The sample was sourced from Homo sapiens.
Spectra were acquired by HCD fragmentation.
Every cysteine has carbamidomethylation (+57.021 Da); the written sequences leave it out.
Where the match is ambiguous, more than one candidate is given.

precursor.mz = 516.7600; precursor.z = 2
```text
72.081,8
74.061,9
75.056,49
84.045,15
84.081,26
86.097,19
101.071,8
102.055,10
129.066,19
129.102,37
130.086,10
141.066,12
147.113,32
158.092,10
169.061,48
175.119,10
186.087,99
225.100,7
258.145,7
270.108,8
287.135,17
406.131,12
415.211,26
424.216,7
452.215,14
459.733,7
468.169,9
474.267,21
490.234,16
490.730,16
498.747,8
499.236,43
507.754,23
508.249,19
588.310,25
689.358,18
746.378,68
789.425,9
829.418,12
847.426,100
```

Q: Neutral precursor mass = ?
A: From (m/z − 1.00728) × 2 we get 1031.505 Da.

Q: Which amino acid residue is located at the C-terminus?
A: That is lysine (K).

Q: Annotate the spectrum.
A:
147.113,y1 +K
474.267,y5
588.310,y6 +N
689.358,y7 +T
746.378,y8 +G
847.426,y9 +T
424.216,y9(2+)
186.087,b2 +GQ
287.135,b3 +T
129.102,y1-H2O
130.086,y1-NH3
829.418,y9-H2O
415.211,y9-H2O(2+)
169.061,b2-NH3
270.108,b3-NH3
158.092,a2
507.754,precursor-H2O(2+)
72.081,immonium V
74.061,immonium T
84.045,immonium Q-NH3
84.081,immonium K-NH3
101.071,immonium Q

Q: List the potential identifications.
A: GQTGTNGGNVK
P(correct): 0.99

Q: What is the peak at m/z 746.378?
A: The peak at m/z 746.378 is y8: the last 8 residues (GTNGGNVK), charge 1+.

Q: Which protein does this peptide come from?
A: Glucocorticoid receptor (NR3C1, P04150), residues 172 to 182.